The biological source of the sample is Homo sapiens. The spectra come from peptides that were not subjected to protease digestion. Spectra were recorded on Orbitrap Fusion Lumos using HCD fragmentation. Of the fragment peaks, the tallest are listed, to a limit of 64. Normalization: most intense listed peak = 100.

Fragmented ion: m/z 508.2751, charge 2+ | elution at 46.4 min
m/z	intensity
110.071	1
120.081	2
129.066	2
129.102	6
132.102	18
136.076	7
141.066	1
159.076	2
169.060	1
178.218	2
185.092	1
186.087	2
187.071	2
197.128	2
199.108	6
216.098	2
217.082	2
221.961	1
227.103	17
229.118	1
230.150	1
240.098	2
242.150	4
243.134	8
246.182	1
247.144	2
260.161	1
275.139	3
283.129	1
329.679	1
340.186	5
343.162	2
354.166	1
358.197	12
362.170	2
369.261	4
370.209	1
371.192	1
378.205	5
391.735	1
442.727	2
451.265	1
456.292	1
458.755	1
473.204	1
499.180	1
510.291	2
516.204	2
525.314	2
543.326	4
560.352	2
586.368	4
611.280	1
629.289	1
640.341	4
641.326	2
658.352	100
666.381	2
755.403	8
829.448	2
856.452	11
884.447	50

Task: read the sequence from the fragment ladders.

A neutral mass of 1014.536 Da follows from the precursor at m/z 508.2751 with charge 2+.

The b-ion series, read from the N-terminus, with a start of 1.007 (one proton):
b ion 369.261: +368.254 = an unread stretch
b ion 456.292: +87.031 = S
b ion 543.326: +87.034 = S
b ion 658.352: +115.026 = D
b ion 755.403: +97.051 = P
b ion 884.447: +129.044 = E
Remainder from the last b ion to MH+ minus water: 113.09 = L/I

Sequence with mass gaps: (368.254 Da)SSDPEL. Leu and Ile weigh the same, so both are written L.

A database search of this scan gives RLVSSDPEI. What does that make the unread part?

368.254: RLV, 368.254 by calculation
Peptide mass: 1014.535 Da (calculated).

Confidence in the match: 0.99
Peak labels: y1 at 132.10, y3 at 358.20, b3 at 369.26, b4 at 456.29, b5 at 543.33, b6 at 658.35, b6^2+ at 329.68, b7 at 755.40, b7^2+ at 378.21, b8 at 884.45, b8^2+ at 442.73, y2-18 at 243.13, y3-18 at 340.19, b5-18 at 525.31, b6-18 at 640.34, b6-17 at 641.33, a8 at 856.45, internal PE-28 at 199.11, internal PE at 227.10